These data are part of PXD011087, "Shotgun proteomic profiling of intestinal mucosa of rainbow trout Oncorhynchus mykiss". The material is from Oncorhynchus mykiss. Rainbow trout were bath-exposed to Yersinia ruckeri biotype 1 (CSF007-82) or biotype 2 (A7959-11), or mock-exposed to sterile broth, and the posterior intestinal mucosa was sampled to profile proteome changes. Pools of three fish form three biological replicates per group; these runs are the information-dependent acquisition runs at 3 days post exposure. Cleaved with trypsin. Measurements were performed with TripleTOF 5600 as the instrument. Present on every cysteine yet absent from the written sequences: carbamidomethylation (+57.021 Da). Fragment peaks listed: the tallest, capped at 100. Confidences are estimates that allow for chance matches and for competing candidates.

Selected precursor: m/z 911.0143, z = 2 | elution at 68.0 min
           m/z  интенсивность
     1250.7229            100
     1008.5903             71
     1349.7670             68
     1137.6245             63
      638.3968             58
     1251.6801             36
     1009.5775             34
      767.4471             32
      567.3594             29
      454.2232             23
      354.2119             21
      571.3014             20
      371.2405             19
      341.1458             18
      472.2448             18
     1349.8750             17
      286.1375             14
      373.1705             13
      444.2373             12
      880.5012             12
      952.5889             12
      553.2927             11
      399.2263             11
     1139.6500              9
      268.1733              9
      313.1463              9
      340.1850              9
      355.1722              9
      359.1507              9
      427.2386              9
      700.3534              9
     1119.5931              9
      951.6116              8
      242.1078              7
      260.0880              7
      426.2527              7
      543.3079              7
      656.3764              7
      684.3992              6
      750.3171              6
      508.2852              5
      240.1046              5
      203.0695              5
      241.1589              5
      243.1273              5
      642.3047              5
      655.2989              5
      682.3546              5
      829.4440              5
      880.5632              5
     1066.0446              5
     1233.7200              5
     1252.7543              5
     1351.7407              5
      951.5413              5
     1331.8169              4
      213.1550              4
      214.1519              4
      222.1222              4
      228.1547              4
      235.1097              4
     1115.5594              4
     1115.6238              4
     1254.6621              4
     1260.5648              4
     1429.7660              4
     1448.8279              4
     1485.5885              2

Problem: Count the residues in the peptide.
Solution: The peptide has 18 residues.

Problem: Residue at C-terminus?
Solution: Arginine [R].

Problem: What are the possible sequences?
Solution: LGDSVVIEGALEAPVPVR
Conf.: near certain
Competing matches: none in contention

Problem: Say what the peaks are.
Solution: 260.09 [GDS internal] | 286.14 [b3] | 354.21 [y3-NH3] | 371.24 [y3] | 373.17 [b4] | 399.23 [VIEG internal] | 454.22 [b5-H2O] | 472.24 [b5] | 553.29 [b6-H2O] | 567.36 [y5] | 571.30 [b6] | 638.40 [y6] | 684.40 [b7] | 767.45 [y7] | 1008.59 [y10] | 1137.62 [y11] | 1250.72 [y12] | 1254.66 [b13] | 1349.77 [y13] | 1448.83 [y14]

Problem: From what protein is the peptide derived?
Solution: Band 3 anion exchange protein (slc4a1, P32847), residues 233 to 250; it is shared, with other genes numbering 5.